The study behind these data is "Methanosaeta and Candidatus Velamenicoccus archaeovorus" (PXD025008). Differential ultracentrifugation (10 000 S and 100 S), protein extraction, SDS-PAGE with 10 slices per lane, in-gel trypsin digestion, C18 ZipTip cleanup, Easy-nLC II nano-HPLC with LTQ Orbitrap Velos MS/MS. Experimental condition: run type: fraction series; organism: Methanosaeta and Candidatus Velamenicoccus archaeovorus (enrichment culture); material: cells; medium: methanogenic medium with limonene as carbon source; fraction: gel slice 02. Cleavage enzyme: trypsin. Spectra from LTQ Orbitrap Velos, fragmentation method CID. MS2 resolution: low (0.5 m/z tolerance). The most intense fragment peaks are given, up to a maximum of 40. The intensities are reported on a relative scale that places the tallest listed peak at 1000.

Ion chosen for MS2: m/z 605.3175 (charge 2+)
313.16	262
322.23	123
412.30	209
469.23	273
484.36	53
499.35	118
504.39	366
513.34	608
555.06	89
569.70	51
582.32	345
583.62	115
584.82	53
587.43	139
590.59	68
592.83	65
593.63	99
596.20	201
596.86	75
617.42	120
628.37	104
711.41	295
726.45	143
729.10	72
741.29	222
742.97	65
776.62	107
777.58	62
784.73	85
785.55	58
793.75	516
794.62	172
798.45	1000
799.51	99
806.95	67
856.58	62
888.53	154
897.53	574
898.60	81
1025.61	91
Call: ALQVSELM(ox)FR
Estimated confidence: confident, 99%
Molecular formula: C53H88N14O16S
Theoretical neutral mass: 1208.6223 Da
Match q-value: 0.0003
Observed mass: 1208.620 Da
Peak assignments: b3 at 313.16 | y2 at 322.23 | b4 at 412.30 | y3 at 469.23 | b5 at 499.35 | y8-H2O^2 at 504.39 | y8^2 at 513.34 | y9^2 at 569.70 | y4 at 582.32 | p-H2O^2 at 596.20 | b6 at 628.37 | y5 at 711.41 | y6 at 798.45 | y6+i at 799.51 | b8 at 888.53 | y7 at 897.53 | y7+i at 898.60 | y8 at 1025.61